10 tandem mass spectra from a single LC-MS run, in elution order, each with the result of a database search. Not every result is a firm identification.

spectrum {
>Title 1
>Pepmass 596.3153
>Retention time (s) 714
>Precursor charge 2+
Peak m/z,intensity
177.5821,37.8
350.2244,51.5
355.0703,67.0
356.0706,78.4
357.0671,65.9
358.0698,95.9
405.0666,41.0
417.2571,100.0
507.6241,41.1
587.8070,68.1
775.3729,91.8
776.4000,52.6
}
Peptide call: TASRPFDKNR
Probability correct: 0.60
Could also be: none
Marked peaks:
- 417.2571: y3
- 587.8070: precursor-17^2
- 775.3729: b7
- 776.4000: y6

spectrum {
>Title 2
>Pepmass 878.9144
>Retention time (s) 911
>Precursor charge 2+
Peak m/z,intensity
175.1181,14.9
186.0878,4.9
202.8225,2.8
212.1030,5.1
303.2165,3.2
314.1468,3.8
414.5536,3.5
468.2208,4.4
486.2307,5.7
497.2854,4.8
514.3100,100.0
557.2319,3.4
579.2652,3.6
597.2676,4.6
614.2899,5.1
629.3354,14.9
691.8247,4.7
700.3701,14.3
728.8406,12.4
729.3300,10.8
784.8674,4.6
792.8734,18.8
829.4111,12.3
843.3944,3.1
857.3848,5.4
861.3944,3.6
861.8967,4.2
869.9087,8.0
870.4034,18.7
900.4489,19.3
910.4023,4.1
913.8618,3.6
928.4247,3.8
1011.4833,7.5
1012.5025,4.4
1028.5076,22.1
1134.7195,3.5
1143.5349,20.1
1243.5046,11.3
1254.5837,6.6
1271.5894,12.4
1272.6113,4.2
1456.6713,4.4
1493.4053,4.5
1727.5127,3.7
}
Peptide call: ATGAGQQDQAEADPNKR
Probability correct: 0.99
Could also be: none
PTMs: none; Calculated monoisotopic mass: 1755.8136 Da; Explained intensity: 86%; Bonds covered: 13 of 16; Protein's organism: Bacillus atrophaeus; Order taken from the database: G3-A4, G5-Q6, P14-N15
Marked peaks:
- 175.1181: y1
- 186.0878: GQ internal
- 212.1030: b3-18
- 303.2165: y2
- 314.1468: GQQ internal
- 468.2208: b6-18
- 486.2307: b6
- 497.2854: y4-17
- 514.3100: y4
- 597.2676: b7-17
- 614.2899: b7
- 629.3354: y5
- 691.8247: y12-17^2
- 700.3701: y6
- 728.8406: y13^2
- 792.8734: y15^2
- 829.4111: y7
- 843.3944: y16^2
- 857.3848: b9
- 869.9087: precursor-18^2
- 870.4034: precursor-17^2
- 900.4489: y8
- 910.4023: b10-18
- 928.4247: b10
- 1011.4833: y9-17
- 1028.5076: y9
- 1143.5349: y10
- 1243.5046: b13
- 1254.5837: y11-17
- 1271.5894: y11
- 1456.6713: y13

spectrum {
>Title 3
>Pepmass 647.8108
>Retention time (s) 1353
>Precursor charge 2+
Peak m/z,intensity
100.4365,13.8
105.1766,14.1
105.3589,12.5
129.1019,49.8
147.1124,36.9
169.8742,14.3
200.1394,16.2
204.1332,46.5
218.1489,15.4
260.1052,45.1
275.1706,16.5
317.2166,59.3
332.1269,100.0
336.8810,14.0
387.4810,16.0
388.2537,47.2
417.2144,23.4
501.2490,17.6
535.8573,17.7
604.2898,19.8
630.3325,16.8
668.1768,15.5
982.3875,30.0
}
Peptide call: KAIC[Carbamidomethyl]MSGEEAAK
Probability correct: 0.90
Could also be: none
PTMs: carbamidomethylation on C4; Calculated monoisotopic mass: 1293.6057 Da; Explained intensity: 26%; Bonds covered: 5 of 11; Protein's organism: Bacillus atrophaeus; Order taken from the database: K1-A2, C4-M5, S6-A10
Marked peaks:
- 129.1019: y1-18
- 147.1124: y1
- 200.1394: b2
- 218.1489: y2
- 604.2898: b5
- 982.3875: y9

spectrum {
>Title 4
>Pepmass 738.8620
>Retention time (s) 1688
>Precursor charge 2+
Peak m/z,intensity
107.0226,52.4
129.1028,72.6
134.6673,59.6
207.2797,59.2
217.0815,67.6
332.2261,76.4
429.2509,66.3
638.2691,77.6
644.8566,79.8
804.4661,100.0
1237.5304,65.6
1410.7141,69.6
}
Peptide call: DTDGDGILDKDGKK
Probability correct: 0.60
Could also be: none
Marked peaks:
- 129.1028: y1-18
- 217.0815: b2
- 332.2261: y3
- 429.2509: y4-18

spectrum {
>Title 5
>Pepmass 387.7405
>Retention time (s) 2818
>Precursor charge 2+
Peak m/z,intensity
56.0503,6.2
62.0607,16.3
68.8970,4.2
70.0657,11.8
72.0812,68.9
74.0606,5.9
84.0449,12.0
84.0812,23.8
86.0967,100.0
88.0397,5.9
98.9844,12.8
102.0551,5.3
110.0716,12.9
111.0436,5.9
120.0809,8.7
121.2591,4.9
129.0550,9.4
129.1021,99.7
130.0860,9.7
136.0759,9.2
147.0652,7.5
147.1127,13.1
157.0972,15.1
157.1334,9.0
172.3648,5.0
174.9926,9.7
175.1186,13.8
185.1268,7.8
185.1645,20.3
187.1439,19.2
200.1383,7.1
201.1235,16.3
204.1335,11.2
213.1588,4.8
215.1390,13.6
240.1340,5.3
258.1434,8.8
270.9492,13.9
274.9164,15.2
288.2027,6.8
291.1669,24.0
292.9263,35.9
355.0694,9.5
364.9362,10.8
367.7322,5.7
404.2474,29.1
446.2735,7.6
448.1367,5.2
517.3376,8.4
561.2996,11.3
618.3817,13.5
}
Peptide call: GVTILSGK
Probability correct: 0.99
Could also be: none
PTMs: none; Calculated monoisotopic mass: 773.4647 Da; Explained intensity: 59%; Bonds covered: 6 of 7; Protein's organism: Bacillus atrophaeus; Order taken from the database: G1-V2
Marked peaks:
- 72.0812: imm. V
- 74.0606: imm. T
- 84.0812: imm. K-17
- 86.0967: imm. L/I
- 129.1021: a2
- 130.0860: y1-17
- 147.1127: y1
- 157.0972: b2
- 187.1439: TI-28 internal
- 201.1235: VT internal
- 204.1335: y2
- 215.1390: TI internal
- 240.1340: b3-18
- 258.1434: b3
- 291.1669: y3
- 404.2474: y4
- 517.3376: y5
- 618.3817: y6

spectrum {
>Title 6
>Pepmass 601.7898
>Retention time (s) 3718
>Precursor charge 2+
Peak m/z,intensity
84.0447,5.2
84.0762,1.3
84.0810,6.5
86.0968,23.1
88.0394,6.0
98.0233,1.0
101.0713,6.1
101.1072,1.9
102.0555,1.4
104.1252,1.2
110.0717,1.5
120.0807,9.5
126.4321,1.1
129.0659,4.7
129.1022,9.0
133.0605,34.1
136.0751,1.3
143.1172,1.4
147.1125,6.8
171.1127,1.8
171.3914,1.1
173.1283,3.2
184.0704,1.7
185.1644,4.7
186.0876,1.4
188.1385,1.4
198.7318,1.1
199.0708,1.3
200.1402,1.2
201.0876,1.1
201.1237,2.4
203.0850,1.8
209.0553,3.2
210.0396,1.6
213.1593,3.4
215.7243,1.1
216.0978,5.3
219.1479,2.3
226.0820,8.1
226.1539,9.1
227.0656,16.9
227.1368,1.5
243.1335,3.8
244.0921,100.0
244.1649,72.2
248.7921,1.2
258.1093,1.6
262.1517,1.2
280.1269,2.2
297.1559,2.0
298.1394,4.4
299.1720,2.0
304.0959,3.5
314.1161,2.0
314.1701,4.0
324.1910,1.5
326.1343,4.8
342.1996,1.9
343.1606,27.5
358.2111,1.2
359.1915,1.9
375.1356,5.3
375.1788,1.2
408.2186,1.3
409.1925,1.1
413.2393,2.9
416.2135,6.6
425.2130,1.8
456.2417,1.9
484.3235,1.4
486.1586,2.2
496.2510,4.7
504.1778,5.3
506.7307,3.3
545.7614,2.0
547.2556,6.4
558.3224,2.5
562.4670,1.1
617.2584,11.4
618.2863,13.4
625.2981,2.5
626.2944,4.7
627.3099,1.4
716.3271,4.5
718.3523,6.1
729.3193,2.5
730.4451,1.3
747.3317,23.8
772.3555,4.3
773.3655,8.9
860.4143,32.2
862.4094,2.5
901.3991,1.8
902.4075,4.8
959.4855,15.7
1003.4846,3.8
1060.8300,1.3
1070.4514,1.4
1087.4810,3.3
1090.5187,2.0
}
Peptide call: DQVIEAMGDPK
Probability correct: 0.99
Could also be: none
PTMs: none; Calculated monoisotopic mass: 1201.5649 Da; Explained intensity: 69%; Bonds covered: 9 of 10; Protein's organism: Bacillus atrophaeus; Order taken from the database: D1-Q2
Marked peaks:
- 84.0447: imm. E-18
- 84.0810: imm. K-17
- 86.0968: imm. L/I
- 88.0394: a1
- 101.0713: imm. Q
- 101.1072: imm. K
- 102.0555: imm. E
- 129.1022: y1-18
- 147.1125: y1
- 185.1644: VI-28 internal
- 201.0876: EA internal
- 203.0850: AM internal
- 213.1593: VI internal
- 216.0978: a2
- 226.0820: b2-18
- 226.1539: y2-18
- 227.0656: b2-17
- 227.1368: y2-17
- 243.1335: IE internal
- 244.0921: b2
- 244.1649: y2
- 304.0959: MGD internal
- 314.1701: IEA internal
- 324.1910: VIE-18 internal
- 326.1343: b3-17
- 342.1996: VIE internal
- 343.1606: b3
- 359.1915: y3
- 413.2393: VIEA internal
- 416.2135: y4
- 456.2417: b4
- 547.2556: y5
- 618.2863: y6
- 729.3193: y7-18
- 747.3317: y7
- 860.4143: y8
- 959.4855: y9
Looks chimeric with: LGQEFEAYSR (2+), giving b2 171.1127, y2 262.1517, b3 299.1720, y3 425.2130, y4 496.2510, y6 772.3555, y7 901.3991

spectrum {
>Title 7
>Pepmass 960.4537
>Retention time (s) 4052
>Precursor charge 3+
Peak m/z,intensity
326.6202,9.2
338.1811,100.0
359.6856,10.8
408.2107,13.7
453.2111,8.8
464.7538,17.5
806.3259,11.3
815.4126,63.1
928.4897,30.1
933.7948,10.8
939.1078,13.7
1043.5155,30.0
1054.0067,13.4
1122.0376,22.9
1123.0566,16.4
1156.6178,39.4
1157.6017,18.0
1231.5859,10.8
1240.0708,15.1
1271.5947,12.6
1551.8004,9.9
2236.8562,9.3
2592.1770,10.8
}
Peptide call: GMM[Oxidation]TTVHSYTNDQQILDLPHKDYR
Probability correct: 0.45
Could also be: GM[Oxidation]MTTVHSYTNDQQILDLPHKDYR [0.40]
Localization is not certain.
Protein's organism: Bacillus atrophaeus
Marked peaks for the first candidate:
- 338.1811: y2
- 359.6856: y5^2
- 408.2107: y6^2
- 453.2111: y3
- 464.7538: y7^2
- 815.4126: y6
- 928.4897: y7
- 1043.5155: y8
- 1122.0376: y18^2
- 1156.6178: y9
- 1271.5947: b22^2

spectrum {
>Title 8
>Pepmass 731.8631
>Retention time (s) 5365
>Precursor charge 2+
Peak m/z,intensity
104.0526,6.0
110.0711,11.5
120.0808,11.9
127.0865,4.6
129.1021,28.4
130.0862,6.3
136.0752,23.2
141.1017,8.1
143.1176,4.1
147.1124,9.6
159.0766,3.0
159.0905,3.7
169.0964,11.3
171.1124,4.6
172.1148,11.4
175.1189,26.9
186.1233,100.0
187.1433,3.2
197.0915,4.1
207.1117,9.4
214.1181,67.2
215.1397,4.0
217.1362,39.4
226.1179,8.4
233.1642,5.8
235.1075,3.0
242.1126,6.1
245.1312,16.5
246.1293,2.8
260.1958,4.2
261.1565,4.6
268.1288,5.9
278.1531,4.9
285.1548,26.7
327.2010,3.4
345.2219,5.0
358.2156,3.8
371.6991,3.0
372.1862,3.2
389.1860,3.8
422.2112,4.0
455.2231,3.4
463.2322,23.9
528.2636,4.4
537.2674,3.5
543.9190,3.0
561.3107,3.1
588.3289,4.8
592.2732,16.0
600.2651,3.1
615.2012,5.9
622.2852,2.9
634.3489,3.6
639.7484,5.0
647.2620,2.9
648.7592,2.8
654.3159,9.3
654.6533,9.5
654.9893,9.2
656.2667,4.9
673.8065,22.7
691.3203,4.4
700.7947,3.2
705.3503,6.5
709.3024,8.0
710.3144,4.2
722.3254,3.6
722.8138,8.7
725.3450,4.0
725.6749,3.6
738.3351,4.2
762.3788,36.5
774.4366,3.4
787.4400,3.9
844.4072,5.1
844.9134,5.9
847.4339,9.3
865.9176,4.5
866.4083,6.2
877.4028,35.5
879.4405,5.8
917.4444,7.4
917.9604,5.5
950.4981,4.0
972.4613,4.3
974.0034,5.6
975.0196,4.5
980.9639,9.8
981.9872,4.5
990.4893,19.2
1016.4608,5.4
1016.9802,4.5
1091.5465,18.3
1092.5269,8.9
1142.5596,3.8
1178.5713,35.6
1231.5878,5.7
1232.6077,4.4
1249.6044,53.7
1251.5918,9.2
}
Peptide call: NVASTLDGLEGQMK
Probability correct: 0.99
Could also be: none
PTMs: none; Calculated monoisotopic mass: 1461.7133 Da; Explained intensity: 51%; Bonds covered: 10 of 13; Protein's organism: Bacillus atrophaeus; Order taken from the database: N1-V2, G8-L9, G11-Q12
Marked peaks:
- 104.0526: imm. M
- 129.1021: y1-18
- 130.0862: y1-17
- 143.1176: VA-28 internal
- 147.1124: y1
- 159.0766: AS internal
- 171.1124: VA internal
- 186.1233: a2
- 187.1433: TL-28 internal
- 197.0915: b2-17
- 214.1181: b2
- 215.1397: TL internal
- 268.1288: b3-17
- 278.1531: y2
- 285.1548: b3
- 372.1862: b4
- 389.1860: y3-17
- 455.2231: b5-18
- 463.2322: y4
- 537.2674: y10-18^2
- 592.2732: y5
- 762.3788: y7
- 877.4028: y8
- 990.4893: y9
- 1091.5465: y10
- 1178.5713: y11
- 1231.5878: y12-18
- 1249.6044: y12

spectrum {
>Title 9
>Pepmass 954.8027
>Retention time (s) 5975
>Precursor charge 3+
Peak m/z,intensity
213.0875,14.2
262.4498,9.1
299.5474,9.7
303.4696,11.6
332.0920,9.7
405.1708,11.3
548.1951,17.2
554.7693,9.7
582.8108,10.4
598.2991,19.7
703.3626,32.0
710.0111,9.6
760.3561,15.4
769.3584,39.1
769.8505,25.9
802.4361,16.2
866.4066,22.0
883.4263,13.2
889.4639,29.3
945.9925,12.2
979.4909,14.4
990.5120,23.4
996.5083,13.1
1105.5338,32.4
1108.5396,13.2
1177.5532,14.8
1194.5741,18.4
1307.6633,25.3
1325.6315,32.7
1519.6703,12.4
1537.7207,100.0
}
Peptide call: QVQLHNYIESLPDGYDTSVQETGIR
Probability correct: 0.90
Could also be: none
PTMs: none; Calculated monoisotopic mass: 2861.3832 Da; Explained intensity: 78%; Bonds covered: 9 of 24; Protein's organism: Bacillus atrophaeus; Order taken from the database: Q1-Y7, E9-L11, P12-D13, G14-Y15, Q20-R25
Marked peaks:
- 548.1951: PDGYD internal
- 554.7693: b9-17^2
- 598.2991: b10-17^2
- 703.3626: y6
- 760.3561: y14-18^2
- 769.3584: y14^2
- 802.4361: y7
- 866.4066: b7-17
- 883.4263: b7
- 889.4639: y8
- 979.4909: b8-17
- 990.5120: y9
- 996.5083: b8
- 1105.5338: y10
- 1108.5396: b9-17
- 1194.5741: b10-18
- 1307.6633: b11-18
- 1325.6315: y12
- 1519.6703: y14-18
- 1537.7207: y14

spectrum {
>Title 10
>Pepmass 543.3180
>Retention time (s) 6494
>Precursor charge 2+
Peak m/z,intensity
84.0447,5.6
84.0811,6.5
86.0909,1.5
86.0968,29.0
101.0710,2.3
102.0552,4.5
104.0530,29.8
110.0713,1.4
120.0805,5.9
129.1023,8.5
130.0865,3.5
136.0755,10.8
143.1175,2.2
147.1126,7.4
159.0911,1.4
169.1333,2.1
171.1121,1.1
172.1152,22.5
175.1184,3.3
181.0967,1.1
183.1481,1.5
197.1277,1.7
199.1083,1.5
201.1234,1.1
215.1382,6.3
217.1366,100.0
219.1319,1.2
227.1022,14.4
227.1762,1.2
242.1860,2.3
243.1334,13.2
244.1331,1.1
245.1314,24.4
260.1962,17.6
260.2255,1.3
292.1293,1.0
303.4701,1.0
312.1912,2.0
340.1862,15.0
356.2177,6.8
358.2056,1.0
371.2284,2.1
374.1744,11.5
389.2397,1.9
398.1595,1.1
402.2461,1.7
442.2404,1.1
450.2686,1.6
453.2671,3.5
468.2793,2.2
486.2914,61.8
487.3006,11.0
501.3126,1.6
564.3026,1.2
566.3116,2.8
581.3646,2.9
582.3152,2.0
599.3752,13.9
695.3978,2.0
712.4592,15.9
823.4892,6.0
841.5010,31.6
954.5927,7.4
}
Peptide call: MLELLPEIK
Probability correct: 0.99
Could also be: none
PTMs: none; Calculated monoisotopic mass: 1084.6202 Da; Explained intensity: 83%; Bonds covered: 8 of 8; Protein's organism: Bacillus atrophaeus; Order taken from the database: none
Marked peaks:
- 84.0447: imm. E-18
- 84.0811: imm. K-17
- 86.0968: imm. L/I
- 102.0552: imm. E
- 104.0530: imm. M
- 129.1023: y1-18
- 130.0865: y1-17
- 147.1126: y1
- 199.1083: PE-28 internal
- 215.1382: LE-28 internal
- 217.1366: a2
- 227.1022: PE internal
- 227.1762: LL internal
- 242.1860: y2-18
- 243.1334: LE internal
- 245.1314: b2
- 260.1962: y2
- 340.1862: LPE internal
- 356.2177: LEL internal
- 371.2284: y3-18
- 374.1744: b3
- 389.2397: y3
- 453.2671: ELLP internal
- 468.2793: y4-18
- 486.2914: y4
- 581.3646: y5-18
- 599.3752: y5
- 712.4592: y6
- 823.4892: y7-18
- 841.5010: y7
- 954.5927: y8

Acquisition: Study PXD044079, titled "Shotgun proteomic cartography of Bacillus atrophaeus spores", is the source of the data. The sample comes from Bacillus atrophaeus ATCC 9372. Digest: trypsin. The instrument used was Q Exactive HF.